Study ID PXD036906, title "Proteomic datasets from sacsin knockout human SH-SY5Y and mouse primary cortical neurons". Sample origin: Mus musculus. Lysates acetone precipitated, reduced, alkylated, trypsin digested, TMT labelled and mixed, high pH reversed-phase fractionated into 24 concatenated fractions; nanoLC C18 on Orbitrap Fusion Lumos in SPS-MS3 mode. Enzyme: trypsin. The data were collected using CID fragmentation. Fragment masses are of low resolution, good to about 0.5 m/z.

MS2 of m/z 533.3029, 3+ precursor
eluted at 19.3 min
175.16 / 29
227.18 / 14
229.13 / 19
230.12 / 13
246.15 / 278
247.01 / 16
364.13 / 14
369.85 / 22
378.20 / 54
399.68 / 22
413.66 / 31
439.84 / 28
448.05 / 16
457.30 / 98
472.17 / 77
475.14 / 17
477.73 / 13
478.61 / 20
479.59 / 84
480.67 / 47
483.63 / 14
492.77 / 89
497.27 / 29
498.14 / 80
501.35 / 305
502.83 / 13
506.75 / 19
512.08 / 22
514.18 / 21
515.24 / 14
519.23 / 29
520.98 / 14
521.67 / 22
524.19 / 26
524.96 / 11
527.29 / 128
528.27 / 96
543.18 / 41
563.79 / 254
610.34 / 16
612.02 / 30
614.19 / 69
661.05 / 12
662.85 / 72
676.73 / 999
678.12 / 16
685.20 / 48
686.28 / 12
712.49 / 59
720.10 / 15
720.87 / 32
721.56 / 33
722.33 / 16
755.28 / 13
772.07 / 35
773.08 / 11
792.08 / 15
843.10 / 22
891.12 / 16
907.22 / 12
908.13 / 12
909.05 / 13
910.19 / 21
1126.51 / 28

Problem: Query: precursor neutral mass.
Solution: The m/z less the proton mass (1.00728), all multiplied by 3, is 1596.887 Da.

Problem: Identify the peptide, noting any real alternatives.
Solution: {"(tmt)-RAGLQASAAAPEAR": "confident"}

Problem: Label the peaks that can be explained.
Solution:
  175.16 y1
  246.15 y2
  457.30 b2 or b7 2+
  472.17 y4
  492.77 b8 2+
  497.27 b3-NH3
  514.18 b3
  519.23 b9-H2O 2+
  527.29 parent-H2O 3+
  543.18 y5
  563.79 b10 2+
  614.19 y6
  676.73 b12 2+
  685.20 y7
  686.28 y7 M+1
  712.49 b13 2+
  1126.51 b10

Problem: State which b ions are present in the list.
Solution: b3, b8, b10, b12 and b13.

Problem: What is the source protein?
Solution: AMP deaminase 2 (Ampd2, Q9DBT5), residues 19 to 32.